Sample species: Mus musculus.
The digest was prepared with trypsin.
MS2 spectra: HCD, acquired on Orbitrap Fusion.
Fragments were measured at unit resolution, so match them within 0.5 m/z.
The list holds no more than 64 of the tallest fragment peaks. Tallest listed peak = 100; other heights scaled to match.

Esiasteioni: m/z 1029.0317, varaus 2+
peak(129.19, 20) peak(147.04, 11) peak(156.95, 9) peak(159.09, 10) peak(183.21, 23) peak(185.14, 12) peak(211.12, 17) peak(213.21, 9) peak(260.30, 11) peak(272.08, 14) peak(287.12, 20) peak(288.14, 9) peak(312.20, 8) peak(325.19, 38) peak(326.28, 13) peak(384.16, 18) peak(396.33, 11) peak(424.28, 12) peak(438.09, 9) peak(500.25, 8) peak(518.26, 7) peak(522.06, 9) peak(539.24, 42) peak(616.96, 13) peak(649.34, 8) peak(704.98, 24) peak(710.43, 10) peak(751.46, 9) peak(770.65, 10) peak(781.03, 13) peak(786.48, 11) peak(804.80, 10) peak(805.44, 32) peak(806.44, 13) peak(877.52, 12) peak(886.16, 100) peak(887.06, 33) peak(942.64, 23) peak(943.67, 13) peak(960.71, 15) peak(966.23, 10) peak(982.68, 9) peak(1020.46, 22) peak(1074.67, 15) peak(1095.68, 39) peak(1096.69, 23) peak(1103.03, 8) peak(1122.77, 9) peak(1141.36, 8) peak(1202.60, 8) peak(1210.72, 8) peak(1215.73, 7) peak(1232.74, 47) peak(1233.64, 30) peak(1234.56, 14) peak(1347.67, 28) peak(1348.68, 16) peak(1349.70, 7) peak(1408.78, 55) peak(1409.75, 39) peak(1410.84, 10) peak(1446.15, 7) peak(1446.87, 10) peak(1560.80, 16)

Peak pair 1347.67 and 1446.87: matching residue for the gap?
A residue mass of 99.07, that of valine (V), matches the observed gap of 99.20.

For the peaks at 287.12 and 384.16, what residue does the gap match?
It works out to 97.04, which fits proline (P) (residue mass 97.05).

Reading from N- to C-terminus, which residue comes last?
Lysine, K.

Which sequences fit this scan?
1) [Acetyl]-MLPINVDPDSKPGEYVLK - very strong

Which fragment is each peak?
y1 147.04
y2 260.30
b2 287.12
b3 384.16
y11^2 616.96
b6 710.43
y14^2 781.03
y7 805.44
y7+i 806.44
y16^2 886.16
y17^2 942.64
y11-NH3 1215.73
y11 1232.74
y11+i 1233.64
y12 1347.67
y12+i 1348.68
b12 1349.70
y13 1446.87
y14 1560.80

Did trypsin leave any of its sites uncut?
The peptide contains none.

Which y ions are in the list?
y1, y2, y7, y11, y12, y13, y14, y16 and y17.

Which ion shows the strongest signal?
Assignment for m/z 886.16: y16^2, i.e. the last 16 residues (PINVDPDSKPGEYVLK), charge 2+.